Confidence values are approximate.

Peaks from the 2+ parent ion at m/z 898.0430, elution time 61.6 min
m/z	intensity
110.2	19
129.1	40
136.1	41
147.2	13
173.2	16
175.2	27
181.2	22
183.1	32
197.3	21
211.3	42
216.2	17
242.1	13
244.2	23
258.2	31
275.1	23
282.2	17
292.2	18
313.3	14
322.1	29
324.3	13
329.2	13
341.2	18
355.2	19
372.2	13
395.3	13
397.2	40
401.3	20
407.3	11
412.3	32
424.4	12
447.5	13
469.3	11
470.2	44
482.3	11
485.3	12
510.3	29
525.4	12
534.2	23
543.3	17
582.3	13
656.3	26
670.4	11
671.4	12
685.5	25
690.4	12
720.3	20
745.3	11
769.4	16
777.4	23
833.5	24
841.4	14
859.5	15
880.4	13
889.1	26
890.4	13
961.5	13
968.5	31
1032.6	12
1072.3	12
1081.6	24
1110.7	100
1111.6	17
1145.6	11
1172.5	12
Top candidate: KILDSKPSVLALNIQR
Match confidence: 99%
Modifications: none
Molecular formula: C80H143N23O23
Precursor mass error: -0.7 ppm
Share of listed intensity explained: 27%
Measured neutral mass: 1794.071 Da
Order not fixed by the main ion series: K1-I2, S5-K6, P7-V9, A11-Q15
Identified fragments:
mz,ion
175.2,y1
242.1,b2
355.2,b3
470.2,b4
685.5,b6
777.4,y14²⁺
841.4,a8
889.1,precursor-H2O²⁺
968.5,b9
1081.6,b10
1110.7,y10
1111.6,y10 isotope

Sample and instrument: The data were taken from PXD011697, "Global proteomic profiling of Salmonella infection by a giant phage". The sample was prepared from Salmonella phage SPN3US. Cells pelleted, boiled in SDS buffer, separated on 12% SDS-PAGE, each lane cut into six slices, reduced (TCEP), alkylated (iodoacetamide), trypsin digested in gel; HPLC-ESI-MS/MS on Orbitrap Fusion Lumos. Conditions of this sample: material: cells; medium: M9CA medium with glucose. Proteolysis was carried out with trypsin. The spectra were recorded on Orbitrap Fusion Lumos. Fragment m/z values are accurate only to about 0.5.